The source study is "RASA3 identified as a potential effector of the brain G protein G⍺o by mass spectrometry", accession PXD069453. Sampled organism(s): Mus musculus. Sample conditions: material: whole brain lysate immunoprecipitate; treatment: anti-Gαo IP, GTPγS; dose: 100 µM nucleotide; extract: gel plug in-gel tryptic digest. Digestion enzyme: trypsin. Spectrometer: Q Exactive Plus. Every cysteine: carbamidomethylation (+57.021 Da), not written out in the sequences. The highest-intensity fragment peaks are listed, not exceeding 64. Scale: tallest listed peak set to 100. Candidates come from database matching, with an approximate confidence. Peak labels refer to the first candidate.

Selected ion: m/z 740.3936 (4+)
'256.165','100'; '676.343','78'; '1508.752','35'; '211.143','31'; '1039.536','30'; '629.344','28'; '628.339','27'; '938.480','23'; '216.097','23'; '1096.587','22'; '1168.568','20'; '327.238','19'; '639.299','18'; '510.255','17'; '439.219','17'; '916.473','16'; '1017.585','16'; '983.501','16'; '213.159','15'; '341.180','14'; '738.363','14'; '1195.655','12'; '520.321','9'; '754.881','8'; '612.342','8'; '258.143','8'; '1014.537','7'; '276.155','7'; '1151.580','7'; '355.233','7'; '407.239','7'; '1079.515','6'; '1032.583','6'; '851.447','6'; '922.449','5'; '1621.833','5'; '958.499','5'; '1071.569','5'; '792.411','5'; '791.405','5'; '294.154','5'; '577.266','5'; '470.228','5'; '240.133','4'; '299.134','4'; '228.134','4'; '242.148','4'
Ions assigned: y2 +EK at 276.155, y3 +Y at 439.219, y4 +A at 510.255, y5 +E at 639.299, y6 +V at 738.363, y7 +L at 851.447, y8 +S at 938.480, y9 +T at 1039.536, y10 +E at 1168.568, y13 +PDK at 1508.752, y13^2 at 754.881, y14 +L at 1621.833, y18^2 at 1014.537, b3 +AAL at 256.165, b4 +V at 355.233, y2-18 at 258.143, a4 at 327.238, LP internal at 211.143, LV internal at 213.159, GGT internal at 216.097, GHV internal at 294.154, PDK internal at 341.180, IGHV internal at 407.239, PDKE internal at 470.228
Sequence: AALVGGTTM[Oxidation]IIGHVLPDKETSLVEAYEK
ID confidence: high
Matched intensity: 59%
Bond coverage: 14 of 27
Order not fixed by the main ion series: A1-L3, G5-I10, I11-V14, P16-K18, E27-K28